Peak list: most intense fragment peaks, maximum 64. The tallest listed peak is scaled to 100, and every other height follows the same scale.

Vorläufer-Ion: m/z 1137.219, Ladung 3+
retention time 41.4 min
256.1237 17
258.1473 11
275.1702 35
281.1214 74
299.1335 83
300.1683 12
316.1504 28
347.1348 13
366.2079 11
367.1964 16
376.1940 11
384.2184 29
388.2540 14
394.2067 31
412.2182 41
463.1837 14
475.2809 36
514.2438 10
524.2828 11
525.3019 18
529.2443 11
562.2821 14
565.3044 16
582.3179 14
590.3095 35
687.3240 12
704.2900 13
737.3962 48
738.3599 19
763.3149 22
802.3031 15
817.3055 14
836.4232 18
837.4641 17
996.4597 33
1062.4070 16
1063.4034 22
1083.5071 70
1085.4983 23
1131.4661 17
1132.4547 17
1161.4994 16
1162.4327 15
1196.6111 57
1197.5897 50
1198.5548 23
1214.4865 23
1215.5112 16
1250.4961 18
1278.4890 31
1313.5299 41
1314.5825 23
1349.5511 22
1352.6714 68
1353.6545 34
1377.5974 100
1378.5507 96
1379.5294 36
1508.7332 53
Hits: {"SEVM[Oxidation]NNSESHFVPNSLIGVGVLSC[Carbamidomethyl]VFN[Deamidated]SLAGK": "strong"}
Formula: C147H233N39O50S2
Explained intensity: 46%
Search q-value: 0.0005
Order not fixed by the main ion series: S1-V3, N5-F11, P13-V19, G20-V21, S23-V25, A30-K32
Matched peaks: 258.1473 [y3-NH3] | 275.1702 [y3] | 281.1214 [int PNS-H2O] | 299.1335 [int PNS] | 316.1504 [b3] | 347.1348 [int SC[Carbamidomethyl]V] | 388.2540 [y4] | 412.2182 [int PNSL] | 463.1837 [b4] | 475.2809 [y5] | 525.3019 [int PNSLI] | 582.3179 [int PNSLIG] | 590.3095 [y6] | 737.3962 [y7] | 1083.5071 [y10] | 1196.6111 [y11] | 1278.4890 [b11] | 1352.6714 [y13] | 1377.5974 [b12]

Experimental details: The material is from Mus musculus. Recorded for this sample: strain: C57BL/6J; material: retina; extract: global proteome (no glycan enrichment). enzyme=trypsin. Peptides were fragmented with HCD and the spectra were recorded on LTQ Orbitrap Velos.